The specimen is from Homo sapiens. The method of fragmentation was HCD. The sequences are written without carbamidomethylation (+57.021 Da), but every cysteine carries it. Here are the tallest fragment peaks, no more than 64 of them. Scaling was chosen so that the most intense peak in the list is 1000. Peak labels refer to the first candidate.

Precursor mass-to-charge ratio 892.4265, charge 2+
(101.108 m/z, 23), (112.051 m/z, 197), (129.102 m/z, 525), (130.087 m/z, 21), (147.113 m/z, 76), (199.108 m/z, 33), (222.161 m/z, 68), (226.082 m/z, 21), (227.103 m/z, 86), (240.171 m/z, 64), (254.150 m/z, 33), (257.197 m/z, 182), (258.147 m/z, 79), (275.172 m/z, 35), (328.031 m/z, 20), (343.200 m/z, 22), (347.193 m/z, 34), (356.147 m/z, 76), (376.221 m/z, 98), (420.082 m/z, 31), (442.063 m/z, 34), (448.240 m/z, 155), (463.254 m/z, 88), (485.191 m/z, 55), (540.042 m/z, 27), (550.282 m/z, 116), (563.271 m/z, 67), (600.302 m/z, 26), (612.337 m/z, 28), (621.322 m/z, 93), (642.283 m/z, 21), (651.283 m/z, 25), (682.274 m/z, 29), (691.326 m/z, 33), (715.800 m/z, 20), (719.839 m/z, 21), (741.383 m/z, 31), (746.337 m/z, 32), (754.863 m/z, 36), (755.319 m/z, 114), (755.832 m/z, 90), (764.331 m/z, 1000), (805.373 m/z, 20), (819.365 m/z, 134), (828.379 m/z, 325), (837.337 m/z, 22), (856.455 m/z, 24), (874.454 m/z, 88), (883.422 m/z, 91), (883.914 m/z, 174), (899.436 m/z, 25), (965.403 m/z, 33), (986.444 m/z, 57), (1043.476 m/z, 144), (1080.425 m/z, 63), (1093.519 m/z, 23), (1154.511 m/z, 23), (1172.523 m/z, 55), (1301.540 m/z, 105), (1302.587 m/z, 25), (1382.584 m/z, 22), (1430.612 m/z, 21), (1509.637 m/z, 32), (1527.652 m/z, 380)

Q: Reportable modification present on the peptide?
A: Modifications to report: none.

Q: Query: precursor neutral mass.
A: Take the m/z, subtract 1.00728, multiply what remains by 2, and you get 1782.838 Da.

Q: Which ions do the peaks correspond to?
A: 147.11 = y1, 347.19 = y3, 448.24 = y4, 563.27 = y5, 691.33 = y6, 828.38 = y7, 899.44 = y8, 986.44 = y9, 1043.48 = y10, 1172.52 = y11, 1301.54 = y12, 651.28 = y12(2+), 1430.61 = y13, 715.80 = y13(2+), 1527.65 = y14, 764.33 = y14(2+), 257.20 = b2, 612.34 = b5, 741.38 = b6, 1093.52 = b10, 754.86 = b14(2+), 819.37 = b15(2+), 129.10 = y1-H2O, 130.09 = y1-NH3, 258.15 = y2-H2O, 1154.51 = y11-H2O, 642.28 = y12-H2O(2+), 1509.64 = y14-H2O, 755.32 = y14-H2O(2+), 755.83 = y14-NH3(2+), 240.17 = b2-NH3, 746.34 = b14-NH3(2+), 101.11 = a1, 883.42 = precursor-H2O(2+), 883.91 = precursor-NH3(2+), 199.11 = int(PE-CO), 227.10 = int(PE), 356.15 = int(PEE), 485.19 = int(PEEE)

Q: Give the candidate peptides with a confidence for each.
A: KKPEEEGSAHQDTAEK (0.99)